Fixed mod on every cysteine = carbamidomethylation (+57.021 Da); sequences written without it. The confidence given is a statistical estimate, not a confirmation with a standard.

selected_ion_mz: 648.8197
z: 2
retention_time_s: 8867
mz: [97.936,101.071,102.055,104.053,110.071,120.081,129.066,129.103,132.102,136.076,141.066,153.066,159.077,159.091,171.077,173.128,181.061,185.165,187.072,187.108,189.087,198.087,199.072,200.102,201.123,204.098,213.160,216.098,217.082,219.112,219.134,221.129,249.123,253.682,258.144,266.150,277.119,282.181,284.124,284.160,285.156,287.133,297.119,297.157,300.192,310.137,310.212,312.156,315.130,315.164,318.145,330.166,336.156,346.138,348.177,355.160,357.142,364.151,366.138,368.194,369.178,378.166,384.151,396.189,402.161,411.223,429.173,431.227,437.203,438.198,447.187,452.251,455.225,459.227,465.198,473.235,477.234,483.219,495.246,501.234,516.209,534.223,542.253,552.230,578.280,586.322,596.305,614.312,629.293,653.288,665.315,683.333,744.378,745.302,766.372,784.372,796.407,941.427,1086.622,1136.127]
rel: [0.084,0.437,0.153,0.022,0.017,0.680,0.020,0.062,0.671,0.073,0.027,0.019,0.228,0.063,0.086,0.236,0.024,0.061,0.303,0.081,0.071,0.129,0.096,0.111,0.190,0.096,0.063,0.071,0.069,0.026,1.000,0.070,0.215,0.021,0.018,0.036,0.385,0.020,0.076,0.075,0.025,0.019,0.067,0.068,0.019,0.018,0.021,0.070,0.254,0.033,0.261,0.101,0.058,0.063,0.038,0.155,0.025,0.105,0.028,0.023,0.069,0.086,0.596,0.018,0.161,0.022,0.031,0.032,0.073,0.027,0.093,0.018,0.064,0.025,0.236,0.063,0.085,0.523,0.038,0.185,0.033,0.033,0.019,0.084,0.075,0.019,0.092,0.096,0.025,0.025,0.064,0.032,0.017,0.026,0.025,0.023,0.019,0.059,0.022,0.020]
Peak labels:
219.134 → y2
120.081 → imm. F
132.102 → y1
384.151 → b4-H2O
483.219 → b5-H2O
101.071 → imm. Q
277.119 → int(FE)
187.072 → b2
318.145 → int(STF-H2O)
315.130 → b3
465.198 → int(STFE)
159.077 → a2
249.123 → int(TF)
201.123 → y2-H2O
501.234 → b5
402.161 → b4
102.055 → imm. E
198.087 → int(QS-H2O)
200.102 → int(AQ)
364.151 → int(FES)
330.166 → y3-H2O
199.072 → int(ES-H2O)
614.312 → b6
596.305 → b6-H2O
171.077 → int(ST-H2O)
378.166 → int(TFE)
477.234 → y4-H2O
187.108 → int(SV)
578.280 → y5-H2O
189.087 → int(ST)
216.098 → int(QS)
221.129 → int(TF-CO)
217.082 → int(ES)
297.157 → int(QSV-H2O)
297.119 → b3-H2O
665.315 → y6-H2O
346.138 → int(FES-H2O)
473.235 → a5
213.160 → int(VI)
185.165 → int(VI-CO)
336.156 → int(STF)
495.246 → y4
348.177 → y3
315.164 → int(QSV)
683.333 → y6
282.181 → int(SVI-H2O)
586.322 → a6
300.192 → int(SVI)
796.407 → y7
287.133 → a3
Leading candidate: DAQSVISTFESL
Reliability: 99%
Modifications: none
Elemental formula: C56H89N13O22
Backbone bonds with an ion: 9 of 11
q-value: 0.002
Protein's organism: Nematostella vectensis
Precursor neutral mass: 1295.625 Da
Cleavage: one end was not made by the enzyme
Order not fixed by the main ion series: D1-A2, S7-T8

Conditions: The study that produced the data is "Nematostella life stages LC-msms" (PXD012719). Sampled organism(s): Nematostella vectensis. Proteolysis was carried out with trypsin. Tandem mass spectra were obtained on Q Exactive by means of HCD fragmentation.